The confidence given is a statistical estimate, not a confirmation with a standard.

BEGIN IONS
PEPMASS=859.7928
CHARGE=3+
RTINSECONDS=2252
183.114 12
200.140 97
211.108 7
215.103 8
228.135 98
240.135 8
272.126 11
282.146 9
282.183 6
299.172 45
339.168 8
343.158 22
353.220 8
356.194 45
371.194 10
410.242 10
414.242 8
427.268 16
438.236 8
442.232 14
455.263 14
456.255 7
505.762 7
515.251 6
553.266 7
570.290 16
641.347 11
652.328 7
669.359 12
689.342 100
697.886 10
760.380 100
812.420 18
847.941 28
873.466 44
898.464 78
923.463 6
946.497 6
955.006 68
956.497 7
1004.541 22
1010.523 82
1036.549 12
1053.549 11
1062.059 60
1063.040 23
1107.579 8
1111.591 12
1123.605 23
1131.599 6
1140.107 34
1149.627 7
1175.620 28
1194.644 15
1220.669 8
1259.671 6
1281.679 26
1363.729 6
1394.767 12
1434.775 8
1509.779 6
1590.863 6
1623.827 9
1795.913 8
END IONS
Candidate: NLAGVDVITANDLSAIHIAPGTMAGR
Conf.: very high
Formula: C110H185N33O36S
Calculated mass: 2576.3381 Da
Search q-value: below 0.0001
Precursor neutral mass: 2576.357 Da
Residues the ladder does not order: N1-L2, P20-R26
Assigned peaks: 689.34 is y7+; 760.38 is y8+; 228.14 is b2+; 200.14 is a2+; 1010.52 is y10+; 898.46 is y18++; 955.01 is y19++; 1062.06 is y21++; 299.17 is b3+; 356.19 is b4+; 873.47 is y9+; 1140.11 is y23++; 847.94 is y17++; 1175.62 is y24++; 1281.68 is y13+; 1123.61 is y11+; 1004.54 is y20++; 812.42 is y16++; 570.29 is b6+; 427.27 is a5+; 1194.64 is y12+; 455.26 is b5+; 669.36 is b7+; 1111.59 is y22++; 1394.77 is y14+; 272.13 is internal GVD; 641.35 is y13++; 1053.55 is y21-NH3++; 371.19 is internal GVDV; 697.89 is y14++; 282.15 is b3-NH3+; 1623.83 is y16+; 438.24 is b5-NH3+; 215.10 is internal VD; 339.17 is b4-NH3+; 1795.91 is y18+; 553.27 is b6-NH3+; 652.33 is b7-NH3+; 211.11 is b2-NH3+; 505.76 is y10++; 946.50 is y19-NH3++; 282.18 is internal IAP; 1509.78 is y15+

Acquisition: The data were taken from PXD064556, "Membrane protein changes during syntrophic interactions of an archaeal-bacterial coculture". Species in the dataset: Nitratidesulfovibrio vulgaris str. Hildenborough and Methanococcus maripaludis S2. Conditions of this sample: material: whole cells; medium: CCMA medium, anaerobic, 37 °C; time: stationary phase. The digest was prepared with trypsin. Fragmentation was carried out by HCD, with Orbitrap Exploris 480 as the instrument.